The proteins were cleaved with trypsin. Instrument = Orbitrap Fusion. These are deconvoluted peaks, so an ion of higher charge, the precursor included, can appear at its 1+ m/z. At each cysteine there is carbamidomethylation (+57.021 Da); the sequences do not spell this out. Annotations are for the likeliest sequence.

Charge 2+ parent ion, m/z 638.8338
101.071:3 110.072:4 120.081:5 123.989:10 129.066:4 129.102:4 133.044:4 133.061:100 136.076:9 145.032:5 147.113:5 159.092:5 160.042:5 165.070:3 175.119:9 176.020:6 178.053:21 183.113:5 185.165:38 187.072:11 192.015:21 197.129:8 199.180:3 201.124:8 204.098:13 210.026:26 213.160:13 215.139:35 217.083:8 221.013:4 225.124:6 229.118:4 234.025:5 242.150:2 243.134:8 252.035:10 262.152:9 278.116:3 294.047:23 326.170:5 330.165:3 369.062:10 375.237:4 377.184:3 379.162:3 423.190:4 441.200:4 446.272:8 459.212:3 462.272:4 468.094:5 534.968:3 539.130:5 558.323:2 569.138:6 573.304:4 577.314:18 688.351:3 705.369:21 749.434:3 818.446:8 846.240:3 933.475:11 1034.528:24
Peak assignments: 175.119 = y1 | 262.152 = y2 | 375.237 = y3 | 446.272 = y4 | 577.314 = y5 | 705.369 = y6 | 818.446 = y7 | 933.475 = y8 | 1034.528 = y9 | 243.134 = b2 | 459.212 = b4 | 688.351 = y6-NH3 | 225.124 = b2-H2O | 326.170 = b3-H2O | 441.200 = b4-H2O | 215.139 = a2 | 330.165 = internal-ITD | 101.071 = imm(Q)
Proposed peptides:
- EITDLQMAISR | secure, 99%
Modifications: none; Monoisotopic mass: 1275.6493 Da; Backbone bonds with an ion: 9 of 10; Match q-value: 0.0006; Precursor neutral mass: 1275.653 Da